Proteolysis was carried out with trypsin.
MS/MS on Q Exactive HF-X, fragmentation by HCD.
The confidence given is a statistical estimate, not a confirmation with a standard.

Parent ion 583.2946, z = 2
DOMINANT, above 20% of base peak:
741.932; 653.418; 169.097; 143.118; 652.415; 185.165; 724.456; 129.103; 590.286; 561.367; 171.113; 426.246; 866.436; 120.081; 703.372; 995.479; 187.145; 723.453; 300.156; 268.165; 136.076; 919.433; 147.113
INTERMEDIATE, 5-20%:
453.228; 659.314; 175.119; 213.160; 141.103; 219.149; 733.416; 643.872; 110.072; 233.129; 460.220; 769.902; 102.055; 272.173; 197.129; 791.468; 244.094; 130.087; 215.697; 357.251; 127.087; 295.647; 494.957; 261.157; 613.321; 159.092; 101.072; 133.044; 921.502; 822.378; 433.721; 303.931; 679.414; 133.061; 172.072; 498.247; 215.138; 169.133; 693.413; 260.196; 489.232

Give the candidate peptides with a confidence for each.
GLEYLHFMR
ID confidence: 99%

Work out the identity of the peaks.
  102.055 immonium E
  110.072 immonium H
  120.081 immonium F
  136.076 immonium Y
  143.118 a2
  171.113 b2
  175.119 y1
  295.647 y4²⁺
  300.156 b3
  433.721 y6²⁺
  453.228 y3
  498.247 y7²⁺
  590.286 y4
  703.372 y5
  866.436 y6
  995.479 y7

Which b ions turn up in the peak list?
b2 and b3.